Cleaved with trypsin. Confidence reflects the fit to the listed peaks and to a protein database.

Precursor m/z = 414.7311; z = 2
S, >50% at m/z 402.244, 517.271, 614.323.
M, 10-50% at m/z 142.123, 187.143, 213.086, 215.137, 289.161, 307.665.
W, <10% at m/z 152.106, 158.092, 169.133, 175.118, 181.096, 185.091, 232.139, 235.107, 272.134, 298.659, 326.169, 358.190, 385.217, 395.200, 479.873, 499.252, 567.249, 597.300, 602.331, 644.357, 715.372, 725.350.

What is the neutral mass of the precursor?
The neutral mass is 827.448 Da, from (m/z − 1.00728) × 2.

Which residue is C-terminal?
R, arginine.

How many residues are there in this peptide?
It has 8 residues.

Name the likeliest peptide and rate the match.
LTPDLGGR
Confidence: 0.99
Competing matches: -

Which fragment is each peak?
y1-NH3 at 158.092, y1 at 175.118, int PD-CO at 185.091, a2 at 187.143, int PD at 213.086, b2 at 215.137, y2 at 232.139, y3-NH3 at 272.134, y3 at 289.161, y6-H2O^2 at 298.659, y6^2 at 307.665, int PDL at 326.169, y7^2 at 358.190, y4-NH3 at 385.217, y4 at 402.244, y5 at 517.271, y6-NH3 at 597.300, y6 at 614.323, y7 at 715.372